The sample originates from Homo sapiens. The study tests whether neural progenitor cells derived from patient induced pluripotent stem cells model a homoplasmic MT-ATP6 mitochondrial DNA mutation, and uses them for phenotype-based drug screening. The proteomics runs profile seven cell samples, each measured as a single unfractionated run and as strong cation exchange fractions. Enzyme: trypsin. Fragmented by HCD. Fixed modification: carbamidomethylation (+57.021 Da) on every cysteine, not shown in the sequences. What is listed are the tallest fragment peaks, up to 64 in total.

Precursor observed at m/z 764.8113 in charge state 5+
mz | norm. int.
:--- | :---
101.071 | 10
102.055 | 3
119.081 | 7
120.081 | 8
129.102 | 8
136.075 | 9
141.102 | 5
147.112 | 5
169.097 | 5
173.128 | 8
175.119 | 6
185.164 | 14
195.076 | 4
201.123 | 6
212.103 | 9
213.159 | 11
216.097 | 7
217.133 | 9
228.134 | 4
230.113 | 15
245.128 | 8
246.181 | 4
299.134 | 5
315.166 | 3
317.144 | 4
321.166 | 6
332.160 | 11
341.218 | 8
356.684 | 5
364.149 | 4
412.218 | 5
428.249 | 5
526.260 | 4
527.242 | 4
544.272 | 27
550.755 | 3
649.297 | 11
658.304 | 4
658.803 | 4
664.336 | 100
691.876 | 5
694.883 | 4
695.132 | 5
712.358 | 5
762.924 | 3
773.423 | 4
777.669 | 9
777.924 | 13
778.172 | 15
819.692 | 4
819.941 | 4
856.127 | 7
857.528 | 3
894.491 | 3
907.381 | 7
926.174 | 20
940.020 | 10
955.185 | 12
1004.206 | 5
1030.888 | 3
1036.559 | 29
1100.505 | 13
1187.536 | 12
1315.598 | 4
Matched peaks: 175.119 -> y1 +R | 762.924 -> y13²⁺ | 940.020 -> y16²⁺ +PEK | 856.127 -> y22³⁺ | 926.174 -> y24³⁺ +PL | 955.185 -> y25³⁺ +S | 1004.206 -> y26³⁺ +F | 1036.559 -> y27³⁺ +P | 230.113 -> b2 +TQ | 317.144 -> b3 +S | 544.272 -> b5 +LN | 712.358 -> b7 +PA | 212.103 -> b2-H2O | 299.134 -> b3-H2O | 412.218 -> b4-H2O | 526.260 -> b5-H2O | 527.242 -> b5-NH3 | 315.166 -> int SLN | 332.160 -> int PFS | 101.071 -> imm Q | 102.055 -> imm E | 120.081 -> imm F
Likeliest peptide: TQSLNPAPFSPLTAQQMKPEKPSTLQRPQETVIR picked at isotope +1 (90%)
Bonds covered: 11 of 33; Protein's organism: Homo sapiens; Precursor neutral mass: 3819.020 Da (M+1 peak); Order not fixed by the main ion series: T1-Q2, L4-N5, P6-A7, P11-L12, T13-K18, P19-K21, P22-I33